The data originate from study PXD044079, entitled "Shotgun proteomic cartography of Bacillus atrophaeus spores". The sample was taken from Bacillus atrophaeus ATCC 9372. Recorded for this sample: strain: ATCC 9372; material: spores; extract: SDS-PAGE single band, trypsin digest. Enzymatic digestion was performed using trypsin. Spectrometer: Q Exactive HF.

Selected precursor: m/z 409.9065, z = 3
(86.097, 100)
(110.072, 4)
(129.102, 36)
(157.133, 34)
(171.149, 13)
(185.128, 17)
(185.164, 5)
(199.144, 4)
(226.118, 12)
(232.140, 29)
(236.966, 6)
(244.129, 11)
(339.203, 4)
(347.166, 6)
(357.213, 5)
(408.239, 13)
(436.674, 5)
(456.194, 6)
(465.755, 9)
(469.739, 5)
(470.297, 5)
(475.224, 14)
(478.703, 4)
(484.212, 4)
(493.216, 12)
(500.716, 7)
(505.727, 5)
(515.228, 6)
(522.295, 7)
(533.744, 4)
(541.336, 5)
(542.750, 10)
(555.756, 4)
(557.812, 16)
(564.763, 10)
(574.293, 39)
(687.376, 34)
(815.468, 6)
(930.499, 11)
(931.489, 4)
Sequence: IALDKLVQDGR 99%
PTMs: none | Chemical formula: C53H94N16O17 | Error: -0.5 ppm | Share of listed intensity explained: 68% | Backbone bonds with an ion: 9 of 10 | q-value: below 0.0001 | Protein match: Ribonuclease Y (rny, A0ABN3Z8I5) | Protein's organism: Bacillus atrophaeus | Precursor neutral mass: 1226.698 Da
Identified fragments: 86.097 is imm. L/I, 157.133 is a2, 185.128 is b2, 232.140 is y2, 244.129 is int DK, 347.166 is y3, 357.213 is int LDK, 408.239 is y7^2+, 465.755 is y8^2+, 470.297 is int LDKL, 475.224 is y4, 522.295 is y9^2+, 541.336 is b5, 557.812 is y10^2+, 574.293 is y5, 687.376 is y6, 815.468 is y7, 930.499 is y8